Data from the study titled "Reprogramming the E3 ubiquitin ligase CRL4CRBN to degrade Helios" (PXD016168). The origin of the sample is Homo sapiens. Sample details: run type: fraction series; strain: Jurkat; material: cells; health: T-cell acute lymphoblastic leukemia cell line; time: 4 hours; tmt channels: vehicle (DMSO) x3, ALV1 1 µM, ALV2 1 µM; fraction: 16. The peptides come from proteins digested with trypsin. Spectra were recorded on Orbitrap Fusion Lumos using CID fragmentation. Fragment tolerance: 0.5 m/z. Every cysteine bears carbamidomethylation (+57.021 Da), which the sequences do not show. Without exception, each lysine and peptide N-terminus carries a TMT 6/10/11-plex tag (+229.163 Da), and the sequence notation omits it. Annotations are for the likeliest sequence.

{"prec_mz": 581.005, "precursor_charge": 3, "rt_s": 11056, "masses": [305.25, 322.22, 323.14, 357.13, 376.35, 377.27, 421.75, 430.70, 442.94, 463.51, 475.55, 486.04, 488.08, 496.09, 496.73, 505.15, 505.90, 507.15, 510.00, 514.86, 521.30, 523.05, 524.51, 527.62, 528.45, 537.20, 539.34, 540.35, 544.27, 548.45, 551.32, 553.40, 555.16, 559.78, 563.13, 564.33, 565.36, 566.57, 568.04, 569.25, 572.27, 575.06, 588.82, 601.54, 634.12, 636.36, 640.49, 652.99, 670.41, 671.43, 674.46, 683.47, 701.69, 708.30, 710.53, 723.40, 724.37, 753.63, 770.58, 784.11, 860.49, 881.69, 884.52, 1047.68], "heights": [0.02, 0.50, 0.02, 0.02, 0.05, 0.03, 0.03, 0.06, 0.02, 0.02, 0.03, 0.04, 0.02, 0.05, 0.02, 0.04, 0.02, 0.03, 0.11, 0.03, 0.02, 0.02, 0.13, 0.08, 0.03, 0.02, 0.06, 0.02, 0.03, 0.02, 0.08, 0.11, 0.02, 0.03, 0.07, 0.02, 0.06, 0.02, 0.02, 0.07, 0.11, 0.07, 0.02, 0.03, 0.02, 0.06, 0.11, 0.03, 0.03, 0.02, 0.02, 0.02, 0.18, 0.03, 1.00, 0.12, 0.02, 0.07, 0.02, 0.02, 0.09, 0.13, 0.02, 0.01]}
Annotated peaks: 322.22 (y2+); 565.36 (y4+); 636.36 (y5+); 723.40 (y6+); 860.49 (y7+); 430.70 (y7++); 551.32 (y9++); 527.62 (b3+); 640.49 (b4+); 753.63 (b5+); 881.69 (b6+); 510.00 (b7++); 553.40 (b8++); 652.99 (b10++); 710.53 (b11++); 784.11 (b12++); 701.69 (b11-H2O++); 528.45 (b3+ iso1); 724.37 (y6+ iso1)
Shortlist:
#1 LLAILQHSAQDFR [secure]
Modifications: only the fixed ones; Elemental formula: C76[13C]4H130N21[15N]O21; Monoisotopic mass: 1739.9885 Da; Explained intensity: 66%; Bonds covered: 10 of 12; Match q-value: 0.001; Protein: Cullin-9 (CUL9, Q8IWT3); Precursor neutral mass: 1739.993 Da; Order taken from the database: L1-A3